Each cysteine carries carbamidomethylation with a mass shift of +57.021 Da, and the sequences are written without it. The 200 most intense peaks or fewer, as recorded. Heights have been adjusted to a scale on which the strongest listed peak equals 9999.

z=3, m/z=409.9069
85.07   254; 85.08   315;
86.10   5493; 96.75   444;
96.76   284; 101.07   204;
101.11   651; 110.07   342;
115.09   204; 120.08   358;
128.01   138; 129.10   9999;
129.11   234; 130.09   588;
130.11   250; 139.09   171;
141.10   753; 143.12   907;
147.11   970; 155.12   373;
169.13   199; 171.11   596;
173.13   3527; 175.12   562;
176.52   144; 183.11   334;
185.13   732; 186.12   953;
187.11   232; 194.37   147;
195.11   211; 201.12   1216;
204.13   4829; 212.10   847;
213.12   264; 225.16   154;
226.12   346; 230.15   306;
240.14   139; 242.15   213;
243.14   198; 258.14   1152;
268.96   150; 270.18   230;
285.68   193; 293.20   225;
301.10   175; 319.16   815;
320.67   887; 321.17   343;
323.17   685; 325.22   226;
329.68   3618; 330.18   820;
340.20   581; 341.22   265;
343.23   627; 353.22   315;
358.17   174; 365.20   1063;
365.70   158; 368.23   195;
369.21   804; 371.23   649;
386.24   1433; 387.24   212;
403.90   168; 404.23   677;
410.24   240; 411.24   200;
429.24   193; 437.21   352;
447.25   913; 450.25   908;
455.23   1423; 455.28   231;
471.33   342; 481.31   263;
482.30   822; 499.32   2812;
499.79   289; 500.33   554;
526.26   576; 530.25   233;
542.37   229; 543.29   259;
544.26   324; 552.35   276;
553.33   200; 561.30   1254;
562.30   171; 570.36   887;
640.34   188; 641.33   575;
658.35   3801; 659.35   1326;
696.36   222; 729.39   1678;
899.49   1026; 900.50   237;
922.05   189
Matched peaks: y1 at 147.11, y2 at 204.13, y3 at 319.16, y4 at 447.25, y5 at 561.30, y6 at 658.35, y6^2 at 329.68, y7 at 729.39, y7^2 at 365.20, y9 at 899.49, y9^2 at 450.25, y10^2 at 499.79, b2 at 230.15, b4 at 386.24, b5 at 499.32, b6 at 570.36, b6^2 at 285.68, b9^2 at 455.28, y1-18 at 129.10, y1-17 at 130.09, y2-18 at 186.12, y2-17 at 187.11, y4-18 at 429.24, y5-18 at 543.29, y6-18 at 640.34, y6-17 at 641.33, y6-18^2 at 320.67, y6-17^2 at 321.17, b2-17 at 213.12, b4-18 at 368.23, b4-17 at 369.21, b5-18 at 481.31, b5-17 at 482.30, b6-18 at 552.35, b6-17 at 553.33, a1 at 101.11, a5 at 471.33, a6 at 542.37, p-18^3 at 403.90, p-17^3 at 404.23, internal GI-28 at 143.12, internal GI at 171.11, internal TV-28 at 173.13, internal TV-18 at 183.11, internal IA at 185.13, internal TV at 201.12, internal PN at 212.10, internal TVG-18 at 240.14, internal GIA at 242.15, internal NK at 243.14, internal TVG at 258.14, internal VGI at 270.18, internal PNK at 340.20, internal VGIA at 341.22, internal NKD at 358.17, internal TVGI at 371.23, internal PNKD at 455.23, imm L/I at 86.10, y1-18 iso1 at 130.11, y6^2 iso1 at 330.18, y7^2 iso1 at 365.70, b4 iso1 at 387.24, b5 iso1 at 500.33, y5 iso1 at 562.30, y6 iso1 at 659.35, y9 iso1 at 900.50
Putative IDs: {"KTVGIAPNKDGK": "secure"}
Mods: none; Theoretical neutral mass: 1226.6983 Da; Precursor error: +0.5 ppm; Share of listed intensity explained: 87%; Cleavages seen: 10 of 11; Observed mass: 1226.699 Da

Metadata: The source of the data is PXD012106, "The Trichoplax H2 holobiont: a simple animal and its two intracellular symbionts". Derived from Trichoplax sp. H2. Sample details: material: whole animals. Proteins were digested with trypsin. Fragment spectra were generated by HCD and measured on Q Exactive.